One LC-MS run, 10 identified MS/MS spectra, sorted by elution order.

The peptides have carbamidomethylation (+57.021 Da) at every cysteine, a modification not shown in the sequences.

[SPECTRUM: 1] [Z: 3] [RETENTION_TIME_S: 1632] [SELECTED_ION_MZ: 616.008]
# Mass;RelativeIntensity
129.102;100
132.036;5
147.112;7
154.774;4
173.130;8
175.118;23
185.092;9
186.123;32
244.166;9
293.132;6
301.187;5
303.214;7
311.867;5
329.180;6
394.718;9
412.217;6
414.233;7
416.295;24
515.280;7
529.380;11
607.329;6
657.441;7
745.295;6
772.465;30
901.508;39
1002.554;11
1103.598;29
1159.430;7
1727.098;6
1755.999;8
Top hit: VGKETVQTTEDQILKR selected as M+1, probable, 90%
Cleavages seen: 11 of 15
Peak labels: 129.102 a2; 175.118 y1; 186.123 GK internal; 303.214 y2; 329.180 TVQ internal; 414.233 b4; 416.295 y3; 515.280 b5; 529.380 y4; 607.329 y10-H2O++; 657.441 y5; 772.465 y6; 901.508 y7; 1002.554 y8; 1103.598 y9

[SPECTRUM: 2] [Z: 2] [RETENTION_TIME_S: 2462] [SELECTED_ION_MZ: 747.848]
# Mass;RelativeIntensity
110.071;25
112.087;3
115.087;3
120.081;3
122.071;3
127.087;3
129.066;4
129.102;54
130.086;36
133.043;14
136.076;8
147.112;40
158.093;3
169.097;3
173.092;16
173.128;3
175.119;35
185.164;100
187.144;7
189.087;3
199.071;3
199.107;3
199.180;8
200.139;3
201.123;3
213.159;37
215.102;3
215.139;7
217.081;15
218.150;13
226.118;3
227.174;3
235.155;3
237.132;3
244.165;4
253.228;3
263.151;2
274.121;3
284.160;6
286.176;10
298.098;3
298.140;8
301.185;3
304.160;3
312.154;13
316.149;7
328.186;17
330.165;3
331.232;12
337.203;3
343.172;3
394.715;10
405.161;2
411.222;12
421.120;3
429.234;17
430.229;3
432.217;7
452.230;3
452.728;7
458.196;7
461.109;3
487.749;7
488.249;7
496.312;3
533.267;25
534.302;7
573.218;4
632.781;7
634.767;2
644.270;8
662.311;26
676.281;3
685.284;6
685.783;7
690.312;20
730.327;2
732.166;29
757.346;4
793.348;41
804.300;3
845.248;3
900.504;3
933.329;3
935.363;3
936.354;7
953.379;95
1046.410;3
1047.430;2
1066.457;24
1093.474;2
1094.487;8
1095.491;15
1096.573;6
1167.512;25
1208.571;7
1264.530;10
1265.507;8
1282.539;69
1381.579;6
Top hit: LVDTLCMETQER, secure, 99%
Cleavages seen: 10 of 11
Peak labels: 112.087 imm R-NH3; 133.043 imm C(cam); 158.093 y1-NH3; 175.119 y1; 185.164 a2; 187.144 TL-CO internal; 189.087 DT-CO internal; 199.071 DT-H2O internal; 213.159 b2; 215.102 VD internal; 215.139 TL internal; 217.081 DT internal; 274.121 LC internal; 298.140 VDT-H2O internal; 304.160 y2; 312.154 DTL-H2O internal; 316.149 VDT internal; 328.186 b3; 330.165 DTL internal; 405.161 LCM internal; 411.222 b4-H2O; 421.120 CME internal; 429.234 b4; 432.217 y3; 533.267 y4; 662.311 y5; 793.348 y6; 935.363 y7-H2O; 936.354 y7-NH3; 953.379 y7; 1066.457 y8; 1167.512 y9; 1264.530 y10-H2O; 1265.507 y10-NH3; 1282.539 y10

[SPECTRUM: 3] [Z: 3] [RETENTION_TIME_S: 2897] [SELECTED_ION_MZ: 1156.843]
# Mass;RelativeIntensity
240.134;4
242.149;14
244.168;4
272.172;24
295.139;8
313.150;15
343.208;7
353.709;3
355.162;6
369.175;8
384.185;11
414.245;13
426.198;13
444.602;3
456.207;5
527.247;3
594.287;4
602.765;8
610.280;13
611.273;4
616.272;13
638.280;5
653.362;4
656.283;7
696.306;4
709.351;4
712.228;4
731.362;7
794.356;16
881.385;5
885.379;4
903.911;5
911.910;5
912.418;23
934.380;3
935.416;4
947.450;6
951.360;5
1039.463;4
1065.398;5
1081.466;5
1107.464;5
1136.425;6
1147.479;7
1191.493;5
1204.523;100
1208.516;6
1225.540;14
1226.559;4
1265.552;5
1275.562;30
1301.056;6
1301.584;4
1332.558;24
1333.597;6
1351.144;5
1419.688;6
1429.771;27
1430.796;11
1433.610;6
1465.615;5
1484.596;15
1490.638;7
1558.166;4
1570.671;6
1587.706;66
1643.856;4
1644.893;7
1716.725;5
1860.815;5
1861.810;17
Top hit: VSWENPSPQEAPAAESAEPSQAPCSETSEAAPR selected as M+1, probable, 85%
Cleavages seen: 13 of 32
Peak labels: 240.134 APA internal; 272.172 y2; 295.139 SPQ-H2O internal; 313.150 SPQ internal; 343.208 y3; 355.162 PQE internal; 369.175 EAPA internal; 384.185 PSQA internal; 414.245 y4; 426.198 PQEA internal; 456.207 PAAES internal; 527.247 PAAESA internal; 594.287 PQEAPA internal; 602.765 y11++; 610.280 PSPQEA internal; 616.272 b5; 638.280 y12++; 696.306 b6-NH3; 731.362 y7; 794.356 y15++; 885.379 y17-H2O++; 947.450 y9; 1107.464 y10; 1204.523 y11; 1208.516 b11-NH3; 1225.540 b11; 1275.562 y12; 1490.638 y14; 1570.671 y15-NH3; 1587.706 y15; 1716.725 y16

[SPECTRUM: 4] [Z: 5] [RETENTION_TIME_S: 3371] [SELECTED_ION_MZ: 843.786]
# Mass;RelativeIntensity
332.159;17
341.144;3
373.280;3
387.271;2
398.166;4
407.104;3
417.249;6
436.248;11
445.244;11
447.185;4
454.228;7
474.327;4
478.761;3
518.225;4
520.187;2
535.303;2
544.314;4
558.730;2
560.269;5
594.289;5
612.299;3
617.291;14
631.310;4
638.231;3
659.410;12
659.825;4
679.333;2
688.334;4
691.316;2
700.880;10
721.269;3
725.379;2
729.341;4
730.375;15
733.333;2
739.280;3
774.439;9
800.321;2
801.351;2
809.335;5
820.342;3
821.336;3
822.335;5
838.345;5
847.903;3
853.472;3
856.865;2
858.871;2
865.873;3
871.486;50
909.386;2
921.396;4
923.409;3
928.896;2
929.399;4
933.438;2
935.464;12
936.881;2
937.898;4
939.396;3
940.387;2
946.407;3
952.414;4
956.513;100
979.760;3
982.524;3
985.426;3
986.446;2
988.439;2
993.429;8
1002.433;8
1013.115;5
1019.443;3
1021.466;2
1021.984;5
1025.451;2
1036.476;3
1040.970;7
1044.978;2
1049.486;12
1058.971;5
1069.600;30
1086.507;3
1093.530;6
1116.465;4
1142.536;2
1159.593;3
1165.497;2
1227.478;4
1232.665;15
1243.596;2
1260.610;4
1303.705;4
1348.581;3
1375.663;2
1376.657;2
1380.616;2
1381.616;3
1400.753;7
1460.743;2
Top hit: ICMDEDGNEKRPGDVWTLPDQCHTVTCQPDGQTLLK selected as M+1, probable, 90%
Cleavages seen: 15 of 35
Peak labels: 341.144 PDQ internal; 373.280 y3; 398.166 QPDG internal; 407.104 CMD internal; 436.248 y8++; 474.327 y4; 520.187 b4; 612.299 PDGQTL internal; 638.231 PDQCH internal; 659.410 y6; 739.280 PDQCHT internal; 774.439 y7; 800.321 b14-H2O++; 809.335 b14++; 853.472 y8-H2O; 858.871 b15++; 871.486 y8; 952.414 b24+++; 982.524 y9-NH3; 985.426 b25+++; 993.429 b17-H2O++; 1002.433 b17++; 1040.970 y18-NH3++; 1049.486 y18++; 1058.971 b18++; 1142.536 y10-NH3; 1159.593 y10; 1243.596 y11-NH3; 1260.610 y11; 1348.581 b11; 1376.657 y24-NH3++; 1460.743 y13
Probable second peptide in the scan: VADPAYLPTQQDVLR, charge 2, m/z 843.44; its peaks: 387.271 y3; 454.228 b5; 617.291 b6; 730.375 b7; 956.513 y8; 1069.600 y9; 1232.665 y10; 1303.705 y11; 1400.753 y12

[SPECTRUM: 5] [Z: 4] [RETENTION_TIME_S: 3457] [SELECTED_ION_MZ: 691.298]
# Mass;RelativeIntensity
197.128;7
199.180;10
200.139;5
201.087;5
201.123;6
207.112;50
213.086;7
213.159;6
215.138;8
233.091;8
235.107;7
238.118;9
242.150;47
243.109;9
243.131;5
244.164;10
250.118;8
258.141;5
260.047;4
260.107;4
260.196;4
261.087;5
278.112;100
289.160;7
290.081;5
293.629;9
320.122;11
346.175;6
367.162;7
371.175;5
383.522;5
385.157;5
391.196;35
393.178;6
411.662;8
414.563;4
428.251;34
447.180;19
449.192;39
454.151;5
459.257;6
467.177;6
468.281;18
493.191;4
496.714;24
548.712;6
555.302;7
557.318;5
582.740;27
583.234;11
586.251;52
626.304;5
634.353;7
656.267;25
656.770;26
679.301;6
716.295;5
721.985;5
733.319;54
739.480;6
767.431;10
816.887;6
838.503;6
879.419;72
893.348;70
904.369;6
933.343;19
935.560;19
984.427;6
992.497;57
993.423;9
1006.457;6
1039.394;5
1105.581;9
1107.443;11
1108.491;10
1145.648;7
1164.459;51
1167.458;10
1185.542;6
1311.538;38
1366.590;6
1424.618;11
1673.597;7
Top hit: GLAYCETHYNQLFGDVCFHCNR selected as M+1, probable, 90%
Cleavages seen: 11 of 21
Peak labels: 242.150 b3; 289.160 y2; 293.629 y4++; 320.122 FGD internal; 367.162 y5++; 447.180 y6++; 449.192 y3; 496.714 y7++; 582.740 y9++; 586.251 y4; 656.267 y10++; 656.770 y10++ M+1; 716.295 y5-NH3; 733.319 y5; 893.348 y6; 1107.443 y8; 1164.459 y9; 1311.538 y10; 1424.618 y11

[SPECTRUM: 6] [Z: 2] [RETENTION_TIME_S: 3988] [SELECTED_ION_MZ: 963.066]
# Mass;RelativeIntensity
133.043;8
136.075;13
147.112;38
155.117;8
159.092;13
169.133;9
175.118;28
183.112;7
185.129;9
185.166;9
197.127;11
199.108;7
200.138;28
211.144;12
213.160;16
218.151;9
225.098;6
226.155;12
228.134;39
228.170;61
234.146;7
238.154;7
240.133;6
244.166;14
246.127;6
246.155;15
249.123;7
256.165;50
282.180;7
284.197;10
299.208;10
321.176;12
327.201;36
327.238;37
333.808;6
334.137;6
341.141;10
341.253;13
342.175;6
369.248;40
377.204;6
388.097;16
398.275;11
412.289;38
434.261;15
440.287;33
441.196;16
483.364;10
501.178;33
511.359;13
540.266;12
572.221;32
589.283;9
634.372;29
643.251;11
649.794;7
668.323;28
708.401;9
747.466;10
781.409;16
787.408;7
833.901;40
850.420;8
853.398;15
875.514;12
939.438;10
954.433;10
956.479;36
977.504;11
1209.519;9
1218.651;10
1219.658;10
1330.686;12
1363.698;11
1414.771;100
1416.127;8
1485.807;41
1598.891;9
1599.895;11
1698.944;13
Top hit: VKVIAPVDEVQISILSSK, secure, 99%
Cleavages seen: 12 of 17
Peak labels: 147.112 y1; 211.144 b2-NH3; 228.170 b2; 234.146 y2; 282.180 IAP internal; 284.197 VIA internal; 321.176 y3; 327.238 b3; 341.253 KVI internal; 412.289 KVIA internal; 434.261 y4; 441.196 PVDE internal; 483.364 a5; 511.359 b5; 540.266 PVDEV internal; 634.372 y6; 668.323 PVDEVQ internal; 747.466 y7; 875.514 y8; 1218.651 y11; 1219.658 y11 M+1; 1414.771 y13; 1485.807 y14; 1598.891 y15; 1599.895 y15 M+1

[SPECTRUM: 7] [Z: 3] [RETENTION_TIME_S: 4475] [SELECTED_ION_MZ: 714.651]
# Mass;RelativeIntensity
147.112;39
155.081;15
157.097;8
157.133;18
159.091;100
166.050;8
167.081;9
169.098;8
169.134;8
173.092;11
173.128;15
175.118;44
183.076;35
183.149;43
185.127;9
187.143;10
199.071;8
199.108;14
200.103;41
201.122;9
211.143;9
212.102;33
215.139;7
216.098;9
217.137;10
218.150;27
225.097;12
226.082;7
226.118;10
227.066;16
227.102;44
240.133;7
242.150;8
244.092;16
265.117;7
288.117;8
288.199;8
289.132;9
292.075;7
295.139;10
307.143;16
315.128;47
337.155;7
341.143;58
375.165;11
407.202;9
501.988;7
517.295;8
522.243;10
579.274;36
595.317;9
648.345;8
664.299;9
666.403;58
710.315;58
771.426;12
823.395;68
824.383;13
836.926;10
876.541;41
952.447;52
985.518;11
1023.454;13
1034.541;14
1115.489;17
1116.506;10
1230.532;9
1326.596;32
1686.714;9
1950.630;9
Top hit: AQDVDATNPNYEIMCMIR selected as M+1, probable, 85%
Cleavages seen: 10 of 17
Peak labels: 175.118 y1; 183.076 b2-NH3; 200.103 b2; 288.117 DAT internal; 288.199 y2; 315.128 b3; 375.165 PNY internal; 579.274 y4; 710.315 y5; 823.395 y6; 952.447 y7; 1115.489 y8; 1326.596 y10

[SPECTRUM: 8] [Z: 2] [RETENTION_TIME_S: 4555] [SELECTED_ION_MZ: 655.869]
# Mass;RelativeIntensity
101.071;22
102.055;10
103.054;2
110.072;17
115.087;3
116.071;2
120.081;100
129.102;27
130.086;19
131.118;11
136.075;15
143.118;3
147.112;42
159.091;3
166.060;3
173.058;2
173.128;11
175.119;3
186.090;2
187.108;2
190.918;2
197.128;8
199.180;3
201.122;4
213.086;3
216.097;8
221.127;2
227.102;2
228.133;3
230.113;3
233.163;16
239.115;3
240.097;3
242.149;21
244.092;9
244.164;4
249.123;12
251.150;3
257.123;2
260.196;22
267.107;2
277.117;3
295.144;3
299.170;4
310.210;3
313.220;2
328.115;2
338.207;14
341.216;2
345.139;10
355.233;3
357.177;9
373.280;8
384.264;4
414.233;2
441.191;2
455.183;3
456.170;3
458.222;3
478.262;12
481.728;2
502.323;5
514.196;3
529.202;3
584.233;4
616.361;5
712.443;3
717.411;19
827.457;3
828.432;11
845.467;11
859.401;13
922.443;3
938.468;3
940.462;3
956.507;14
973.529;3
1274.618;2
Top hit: [Gln->pyro-Glu]-QLLQQTNEILK, secure, 99%
Cleavages seen: 8 of 10
Peak labels: 101.071 imm Q; 102.055 imm E; 129.102 y1-H2O; 130.086 y1-NH3; 147.112 y1; 197.128 a2; 260.196 y2; 310.210 a3; 338.207 b3; 345.139 TNE internal; 355.233 LLQ internal; 357.177 NEI internal; 373.280 y3; 414.233 y7-H2O++; 458.222 TNEI internal; 478.262 y8-H2O++; 502.323 y4; 616.361 y5; 717.411 y6; 827.457 y7-H2O; 845.467 y7; 956.507 y8-NH3; 973.529 y8

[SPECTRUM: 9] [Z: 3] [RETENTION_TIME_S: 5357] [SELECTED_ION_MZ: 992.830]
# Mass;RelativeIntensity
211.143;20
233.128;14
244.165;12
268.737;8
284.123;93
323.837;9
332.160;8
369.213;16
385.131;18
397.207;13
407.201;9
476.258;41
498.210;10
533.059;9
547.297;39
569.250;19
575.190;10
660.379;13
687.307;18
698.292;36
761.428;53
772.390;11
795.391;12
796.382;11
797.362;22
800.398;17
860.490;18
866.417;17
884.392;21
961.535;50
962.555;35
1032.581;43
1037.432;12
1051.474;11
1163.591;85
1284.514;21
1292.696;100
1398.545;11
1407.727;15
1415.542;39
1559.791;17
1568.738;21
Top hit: IVECQGLPIVNGQCDPYATVTLAGPFR selected as M+1, probable, 90%
Cleavages seen: 11 of 26
Peak labels: 211.143 LP internal; 332.160 PYA internal; 476.258 y4; 547.297 y5; 660.379 y6; 687.307 b6; 761.428 y7; 800.398 b7; 860.490 y8; 961.535 y9; 1032.581 y10; 1292.696 y12; 1407.727 y13; 1568.738 b14

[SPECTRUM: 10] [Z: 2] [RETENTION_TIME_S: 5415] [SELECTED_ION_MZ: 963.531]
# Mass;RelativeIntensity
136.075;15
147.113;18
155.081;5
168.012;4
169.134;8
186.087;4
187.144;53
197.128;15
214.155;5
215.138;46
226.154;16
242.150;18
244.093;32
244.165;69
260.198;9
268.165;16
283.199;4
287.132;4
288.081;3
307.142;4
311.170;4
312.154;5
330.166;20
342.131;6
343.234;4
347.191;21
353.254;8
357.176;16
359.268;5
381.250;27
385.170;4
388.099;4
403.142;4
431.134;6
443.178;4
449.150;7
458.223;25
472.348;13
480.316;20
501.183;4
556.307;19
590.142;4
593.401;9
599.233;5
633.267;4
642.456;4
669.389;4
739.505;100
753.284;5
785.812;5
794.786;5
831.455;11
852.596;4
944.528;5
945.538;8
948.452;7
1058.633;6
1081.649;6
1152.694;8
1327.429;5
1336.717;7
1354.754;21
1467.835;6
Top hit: TLDQISDADNIPGLLVLK selected as M+1, probable, 90%
Cleavages seen: 13 of 17
Peak labels: 147.113 y1; 155.081 PG internal; 187.144 a2; 197.128 b2-H2O; 214.155 QI-CO internal; 215.138 b2; 242.150 QI internal; 244.093 DQ internal; 260.198 y2; 268.165 IPG internal; 312.154 b3-H2O; 330.166 b3; 357.176 LDQ internal; 359.268 y3; 381.250 IPGL internal; 458.223 b4; 472.348 y4; 480.316 PGLLV internal; 593.401 PGLLVL internal; 642.456 y6; 739.505 y7; 852.596 y8; 1081.649 y10; 1152.694 y11; 1354.754 y13; 1467.835 y14

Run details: The sample originates from Homo sapiens. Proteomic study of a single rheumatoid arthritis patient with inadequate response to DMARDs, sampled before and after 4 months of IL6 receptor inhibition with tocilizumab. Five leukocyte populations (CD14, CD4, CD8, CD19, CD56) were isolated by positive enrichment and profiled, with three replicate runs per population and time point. Sample conditions: clinical group: rheumatoid arthritis; material: CD56+ NK cells; method: LC-MS/MS Q Exactive. Proteolytic enzyme: trypsin. Ion dissociation was performed by HCD.